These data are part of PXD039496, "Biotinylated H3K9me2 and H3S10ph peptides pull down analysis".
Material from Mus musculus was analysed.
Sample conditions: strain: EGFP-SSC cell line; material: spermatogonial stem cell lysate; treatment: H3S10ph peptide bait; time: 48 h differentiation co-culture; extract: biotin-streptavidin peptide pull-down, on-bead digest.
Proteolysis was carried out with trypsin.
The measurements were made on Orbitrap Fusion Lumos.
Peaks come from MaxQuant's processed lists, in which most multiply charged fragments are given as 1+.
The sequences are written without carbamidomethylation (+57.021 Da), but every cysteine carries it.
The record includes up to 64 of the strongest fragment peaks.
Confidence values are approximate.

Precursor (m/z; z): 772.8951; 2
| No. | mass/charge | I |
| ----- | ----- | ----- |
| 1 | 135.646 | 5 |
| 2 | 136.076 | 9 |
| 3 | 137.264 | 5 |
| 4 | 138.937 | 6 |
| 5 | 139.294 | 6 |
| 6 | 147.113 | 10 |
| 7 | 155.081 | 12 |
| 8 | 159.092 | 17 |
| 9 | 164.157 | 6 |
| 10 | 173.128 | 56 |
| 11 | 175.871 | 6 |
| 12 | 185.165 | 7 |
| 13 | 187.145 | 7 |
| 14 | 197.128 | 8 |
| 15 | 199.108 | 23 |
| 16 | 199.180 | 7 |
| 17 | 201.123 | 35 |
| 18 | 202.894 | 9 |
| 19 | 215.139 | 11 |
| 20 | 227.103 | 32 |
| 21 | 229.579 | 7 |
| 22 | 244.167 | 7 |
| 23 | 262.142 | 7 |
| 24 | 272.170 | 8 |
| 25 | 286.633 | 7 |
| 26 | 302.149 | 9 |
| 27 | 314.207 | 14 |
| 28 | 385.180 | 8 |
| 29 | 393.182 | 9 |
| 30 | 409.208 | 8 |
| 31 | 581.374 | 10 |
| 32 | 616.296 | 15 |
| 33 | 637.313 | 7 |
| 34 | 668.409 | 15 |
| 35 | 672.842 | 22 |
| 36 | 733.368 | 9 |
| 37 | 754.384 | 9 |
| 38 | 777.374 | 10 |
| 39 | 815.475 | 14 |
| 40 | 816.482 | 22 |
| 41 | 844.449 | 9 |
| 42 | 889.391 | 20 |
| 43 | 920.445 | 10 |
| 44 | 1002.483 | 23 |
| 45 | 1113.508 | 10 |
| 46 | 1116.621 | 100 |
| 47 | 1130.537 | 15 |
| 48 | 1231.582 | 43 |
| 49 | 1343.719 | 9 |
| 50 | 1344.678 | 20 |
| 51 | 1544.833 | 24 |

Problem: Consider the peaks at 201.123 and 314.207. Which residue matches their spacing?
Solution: The gap amounts to 113.084; the matching residue is leucine or isoleucine (L/I) at residue mass 113.084.

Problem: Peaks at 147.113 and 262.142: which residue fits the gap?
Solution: The observed gap, 115.029, agrees with the residue mass of aspartate (D), 115.027.

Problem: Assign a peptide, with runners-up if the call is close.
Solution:
  SILTQIDHIMMDK, probability 99%

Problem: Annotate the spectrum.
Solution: y1 = 147.113, y2 = 262.142, y3 = 393.182, y5 = 637.313, y7 = 889.391, y8 = 1002.483, y9 = 1130.537, y10 = 1231.582, y10^2 = 616.296, y11 = 1344.678, y11^2 = 672.842, b2 = 201.123, b3 = 314.207, y9-17 = 1113.508, b7-17 = 754.384, a2 = 173.128, int LT-28 = 187.145, int LT-18 = 197.128, int LT = 215.139

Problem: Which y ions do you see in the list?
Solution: y1, y2, y3, y5, y7, y8, y9, y10 and y11.

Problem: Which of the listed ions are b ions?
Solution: b2 and b3.